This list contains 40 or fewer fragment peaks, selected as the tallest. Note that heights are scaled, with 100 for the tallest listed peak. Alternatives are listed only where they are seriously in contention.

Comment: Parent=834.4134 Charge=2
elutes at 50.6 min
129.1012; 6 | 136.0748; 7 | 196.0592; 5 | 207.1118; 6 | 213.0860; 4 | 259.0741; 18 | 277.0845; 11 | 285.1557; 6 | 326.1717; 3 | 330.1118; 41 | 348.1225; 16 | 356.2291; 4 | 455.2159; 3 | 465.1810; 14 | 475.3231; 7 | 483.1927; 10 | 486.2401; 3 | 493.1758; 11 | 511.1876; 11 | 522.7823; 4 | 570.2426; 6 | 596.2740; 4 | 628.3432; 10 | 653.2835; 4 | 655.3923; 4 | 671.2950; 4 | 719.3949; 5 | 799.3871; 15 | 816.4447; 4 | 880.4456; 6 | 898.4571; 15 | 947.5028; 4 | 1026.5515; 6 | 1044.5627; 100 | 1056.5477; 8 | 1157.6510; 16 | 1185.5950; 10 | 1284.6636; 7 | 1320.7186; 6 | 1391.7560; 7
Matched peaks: 475.3231 y4, 719.3949 y6 +ED, 947.5028 y8 +LD, 1044.5627 y9 +P, 522.7823 y9 2+, 1157.6510 y10 +I, 1320.7186 y11 +Y, 1391.7560 y12 +A, 277.0845 b2 +EM[Oxidation], 348.1225 b3 +A, 511.1876 b4 +Y, 129.1012 y1-H2O, 1026.5515 y9-H2O, 213.0860 b2-CH4SO, 259.0741 b2-H2O, 330.1118 b3-H2O, 493.1758 b4-H2O, 483.1927 a4, 326.1717 internal PLD, 455.2159 internal PLDE, 570.2426 internal PLDED, 136.0748 immonium Y
Proposed peptide: EM[Oxidation]AYIPLDEDTKVK (firm)
Chemical formula: C73H118N16O26S
Precursor error: -0.1 ppm
Share of listed intensity explained: 70%
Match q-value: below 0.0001
Precursor neutral mass: 1666.812 Da

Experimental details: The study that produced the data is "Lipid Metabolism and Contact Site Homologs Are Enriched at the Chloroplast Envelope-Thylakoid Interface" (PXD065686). The specimen is from Lathyrus oleraceus. Conditions of this sample: material: chloroplast membrane fraction; extract: sucrose gradient membrane fraction, in-gel tryptic digest. The digesting enzyme was trypsin. Spectra were acquired on Orbitrap Eclipse.